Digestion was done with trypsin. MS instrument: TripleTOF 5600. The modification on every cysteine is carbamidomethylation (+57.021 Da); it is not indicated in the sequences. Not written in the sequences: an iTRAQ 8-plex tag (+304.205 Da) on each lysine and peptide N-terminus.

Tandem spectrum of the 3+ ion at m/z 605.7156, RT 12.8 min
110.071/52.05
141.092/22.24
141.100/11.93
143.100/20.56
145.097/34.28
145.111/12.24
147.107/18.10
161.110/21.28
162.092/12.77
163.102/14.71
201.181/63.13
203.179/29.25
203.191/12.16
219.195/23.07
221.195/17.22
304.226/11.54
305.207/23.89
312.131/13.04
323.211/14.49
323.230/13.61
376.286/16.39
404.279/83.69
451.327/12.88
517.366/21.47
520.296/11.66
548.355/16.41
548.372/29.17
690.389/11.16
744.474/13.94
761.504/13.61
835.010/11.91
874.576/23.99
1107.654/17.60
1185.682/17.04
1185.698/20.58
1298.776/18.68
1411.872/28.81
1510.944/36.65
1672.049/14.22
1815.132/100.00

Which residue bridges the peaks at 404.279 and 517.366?
A residue mass of 113.084, that of leucine or isoleucine (L/I), matches the observed gap of 113.087.

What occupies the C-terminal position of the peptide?
Lysine, K.

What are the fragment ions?
  451.327 y1
  548.372 y2
  761.504 y4
  874.576 y5
  1185.698 y8
  1298.776 y9
  1411.872 y10
  404.279 b1
  517.366 b2
  744.474 y4-NH3
  376.286 a1
  312.131 internal SSH
  110.071 imm(H)

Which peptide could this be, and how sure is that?
1) VILSSHLGRPK (prob. 0.99)

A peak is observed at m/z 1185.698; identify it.
It is y8 at m/z 1185.698: the last 8 residues (SSHLGRPK), charge 1+.

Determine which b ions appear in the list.
b1 and b2.